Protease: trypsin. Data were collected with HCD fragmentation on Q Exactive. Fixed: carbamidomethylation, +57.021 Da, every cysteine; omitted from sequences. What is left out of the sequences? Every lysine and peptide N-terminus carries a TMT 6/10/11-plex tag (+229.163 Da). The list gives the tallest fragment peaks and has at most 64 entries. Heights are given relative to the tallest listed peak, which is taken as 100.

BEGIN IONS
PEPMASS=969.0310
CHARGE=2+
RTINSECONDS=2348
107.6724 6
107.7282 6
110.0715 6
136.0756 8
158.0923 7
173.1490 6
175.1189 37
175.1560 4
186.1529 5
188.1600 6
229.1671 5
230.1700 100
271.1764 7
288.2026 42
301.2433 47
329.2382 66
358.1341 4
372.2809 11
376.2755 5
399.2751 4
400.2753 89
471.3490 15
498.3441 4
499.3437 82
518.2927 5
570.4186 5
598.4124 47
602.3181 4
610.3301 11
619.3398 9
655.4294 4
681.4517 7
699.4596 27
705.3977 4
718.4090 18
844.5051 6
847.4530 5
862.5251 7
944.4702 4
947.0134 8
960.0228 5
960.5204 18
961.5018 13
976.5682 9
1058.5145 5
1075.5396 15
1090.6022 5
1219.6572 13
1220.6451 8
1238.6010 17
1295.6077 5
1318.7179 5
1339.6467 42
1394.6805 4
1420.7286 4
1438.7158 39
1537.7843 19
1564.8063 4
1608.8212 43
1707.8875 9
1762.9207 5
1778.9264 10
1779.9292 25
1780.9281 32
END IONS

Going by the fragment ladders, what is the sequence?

The precursor sits at m/z 969.0310 with charge 2+, so the neutral mass is 1936.047 Da.

y series, read from the C-terminus, starting from water plus a proton (19.018):
y1 175.1189: +156.1011 = R
y2 288.2026: +113.0837 = L/I
y4 518.2927: +230.0901 = possibly E + T, or M + V
y5 619.3398: +101.0471 = T
y6 718.4090: +99.0692 = V
y7 847.4530: +129.0440 = E
y8 961.5018: +114.0488 = N
y9 1075.5396: +114.0378 = N
y10 1238.6010: +163.0614 = Y
y11 1339.6467: +101.0457 = T
y12 1438.7158: +99.0691 = V
y13 1537.7843: +99.0685 = V
y14 1608.8212: +71.0369 = A
From the last y ion to the intact peptide (MH+): 328.23 = V with the terminal +229.16

Take a proton (1.007) as the start and read the b series from the N-terminus:
b1 329.2382: +328.2309 = V with the terminal +229.16
b2 400.2753: +71.0371 = A
b3 499.3437: +99.0684 = V
b4 598.4124: +99.0687 = V
b5 699.4596: +101.0472 = T
b6 862.5251: +163.0655 = Y
b7 976.5682: +114.0431 = N
b8 1090.6022: +114.0340 = N
b9 1219.6572: +129.0550 = E
b10 1318.7179: +99.0607 = V

Reading, N- to C-terminus: VAVVTYNNEVT<gap 230.0901>LR (unresolved stretches are given as masses). I and L are not distinguished.

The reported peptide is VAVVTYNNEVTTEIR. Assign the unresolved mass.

- TE: calculated 230.090, observed 230.0901
The whole peptide comes to 1936.047 Da, against 1936.047 measured.

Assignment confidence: secure
Fragment assignments: 136.0756 (Imm-Y), 158.0923 (y1-NH3), 175.1189 (y1), 230.1700 (tag ion), 271.1764 (y2-NH3), 288.2026 (y2), 301.2433 (a1), 329.2382 (b1), 358.1341 (internal NNE), 372.2809 (a2), 400.2753 (b2), 471.3490 (a3), 499.3437 (b3), 518.2927 (y4), 570.4186 (a4), 598.4124 (b4), 602.3181 (y5-NH3), 619.3398 (y5), 681.4517 (b5-H2O), 699.4596 (b5), 718.4090 (y6), 844.5051 (b6-H2O), 847.4530 (y7), 862.5251 (b6), 944.4702 (y8-NH3), 960.0228 (p-H2O++), 960.5204 (p-NH3++), 961.5018 (y8), 976.5682 (b7), 1058.5145 (y9-NH3), 1075.5396 (y9), 1090.6022 (b8), 1219.6572 (b9), 1238.6010 (y10), 1318.7179 (b10), 1339.6467 (y11), 1438.7158 (y12), 1537.7843 (y13), 1608.8212 (y14)